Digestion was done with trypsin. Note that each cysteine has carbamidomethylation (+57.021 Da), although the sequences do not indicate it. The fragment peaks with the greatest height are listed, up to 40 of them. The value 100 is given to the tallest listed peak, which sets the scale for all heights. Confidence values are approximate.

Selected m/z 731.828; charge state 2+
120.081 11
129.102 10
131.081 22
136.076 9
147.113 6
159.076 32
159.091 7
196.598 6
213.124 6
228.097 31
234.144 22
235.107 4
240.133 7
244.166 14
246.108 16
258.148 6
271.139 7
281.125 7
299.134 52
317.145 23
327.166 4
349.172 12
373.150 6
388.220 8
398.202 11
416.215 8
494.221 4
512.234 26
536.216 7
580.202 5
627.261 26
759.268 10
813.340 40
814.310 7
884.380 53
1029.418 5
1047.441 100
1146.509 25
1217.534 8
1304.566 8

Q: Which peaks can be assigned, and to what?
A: {"147.113": "y1 +K", "234.144": "y2 +S", "349.172": "y3 +D", "512.234": "y4 +Y", "627.261": "y5 +D", "813.340": "y6 +W", "884.380": "y7 +A", "1047.441": "y8 +Y", "1146.509": "y9 +V", "1304.566": "y11 +SA", "159.076": "b2 +SA", "246.108": "b3 +S", "317.145": "b4 +A", "416.215": "b5 +V", "129.102": "y1-H2O", "494.221": "y4-H2O", "228.097": "b3-H2O", "299.134": "b4-H2O", "398.202": "b5-H2O", "131.081": "a2", "388.220": "a5", "235.107": "int YA", "373.150": "int AWD", "536.216": "int YAWD", "580.202": "int WDYD", "136.076": "imm(Y)", "159.091": "imm(W)"}

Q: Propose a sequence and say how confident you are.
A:
1) SASAVYAWDYDSK (99%)

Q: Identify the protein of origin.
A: Pyrroloquinoline quinone-dependent pyranose dehydrogenase beta-propeller domain-containing protein (SMACR_09305, A0A8S8ZWW0), residues 117 to 129.

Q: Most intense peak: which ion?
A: Peak at m/z 1047.441, assigned y8: the last 8 residues (YAWDYDSK), charge 1+.

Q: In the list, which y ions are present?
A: y1, y2, y3, y4, y5, y6, y7, y8, y9 and y11.

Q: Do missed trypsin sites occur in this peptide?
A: Missed cleavages: none.